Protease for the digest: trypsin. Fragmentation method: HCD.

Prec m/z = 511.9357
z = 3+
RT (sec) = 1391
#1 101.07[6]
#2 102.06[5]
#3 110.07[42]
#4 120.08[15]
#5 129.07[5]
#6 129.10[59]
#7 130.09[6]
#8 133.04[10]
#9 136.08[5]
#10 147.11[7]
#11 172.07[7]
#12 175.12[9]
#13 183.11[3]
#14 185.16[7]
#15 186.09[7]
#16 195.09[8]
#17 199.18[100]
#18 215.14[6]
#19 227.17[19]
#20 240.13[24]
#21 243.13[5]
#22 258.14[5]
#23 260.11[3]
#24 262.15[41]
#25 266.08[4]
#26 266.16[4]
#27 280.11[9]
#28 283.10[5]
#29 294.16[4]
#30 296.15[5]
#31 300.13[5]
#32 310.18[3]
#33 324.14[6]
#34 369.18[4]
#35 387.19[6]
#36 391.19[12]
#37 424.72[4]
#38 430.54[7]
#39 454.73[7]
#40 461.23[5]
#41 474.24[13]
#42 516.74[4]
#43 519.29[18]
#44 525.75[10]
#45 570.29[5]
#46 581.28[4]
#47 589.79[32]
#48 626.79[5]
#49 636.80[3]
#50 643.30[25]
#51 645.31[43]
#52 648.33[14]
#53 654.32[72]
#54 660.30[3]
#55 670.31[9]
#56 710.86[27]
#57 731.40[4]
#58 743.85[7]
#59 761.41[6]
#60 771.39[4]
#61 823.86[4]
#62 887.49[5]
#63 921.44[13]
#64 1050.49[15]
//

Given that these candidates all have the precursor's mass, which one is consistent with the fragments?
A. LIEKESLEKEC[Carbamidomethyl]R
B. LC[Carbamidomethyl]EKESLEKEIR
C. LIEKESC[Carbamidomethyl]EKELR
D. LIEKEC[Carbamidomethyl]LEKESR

D, peptide LIEKEC[Carbamidomethyl]LEKESR.

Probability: 99%
Peak annotations:
ion	m/z
y1	175.12
y2	262.15
y3	391.19
y4	519.29
y5	648.33
y6	761.41
y7	921.44
y7 2+	461.23
y8	1050.49
y8 2+	525.75
y9 2+	589.79
y10 2+	654.32
y11 2+	710.86
y11 3+	474.24
b2	227.17
y8-H2O 2+	516.74
y9-NH3 2+	581.28
y10-H2O 2+	645.31
a2	199.18
IE-CO internal	215.14
EK-H2O internal	240.13
IE internal	243.13
EK internal	258.14
EKE-H2O internal	369.18
EKE internal	387.19
imm(E)	102.06
imm(C(cam))	133.04